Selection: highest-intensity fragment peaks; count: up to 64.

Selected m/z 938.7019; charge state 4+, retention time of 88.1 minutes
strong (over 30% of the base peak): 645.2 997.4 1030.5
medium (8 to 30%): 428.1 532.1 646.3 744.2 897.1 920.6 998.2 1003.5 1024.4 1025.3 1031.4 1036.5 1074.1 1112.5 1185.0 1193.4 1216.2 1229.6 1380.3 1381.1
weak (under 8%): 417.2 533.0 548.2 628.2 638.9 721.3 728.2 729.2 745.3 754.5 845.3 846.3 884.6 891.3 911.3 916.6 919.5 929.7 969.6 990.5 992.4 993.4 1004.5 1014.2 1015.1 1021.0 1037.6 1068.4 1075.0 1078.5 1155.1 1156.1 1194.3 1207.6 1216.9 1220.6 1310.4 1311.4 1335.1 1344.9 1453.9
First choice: RAGAEGSSNVFSMFDQTQIQEFKEAFTVIDQNR at M+1
Match confidence: more likely than not, 65%
Alternatives: RAGAEGSSNVFSMFDQTQIQEFKEAFTVIDQN(deam)R, less likely, 5%; anything else, less likely, 30%
Neutral mass: 3750.778 Da (M+1 peak)
What each peak is (best match): y3 417.2, y4 532.1, y5-NH3 628.2, y5 645.2, y5 13C 646.3, b14^2 721.3, y6 744.2, y6 13C 745.3, y7 845.3, y7 13C 846.3, b10-H2O 911.3, y15^2 919.5, b25^3 920.6, y8 992.4, b27-H2O^3 or b27-NH3^3 997.4, y17-NH3^2 or y17-H2O^2 1025.3, b29^3 1074.1, b22^2 1216.2, b25^2 1380.3

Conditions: Digest: trypsin. Fragmentation used: CID. MS2 resolution: low (0.5 m/z tolerance).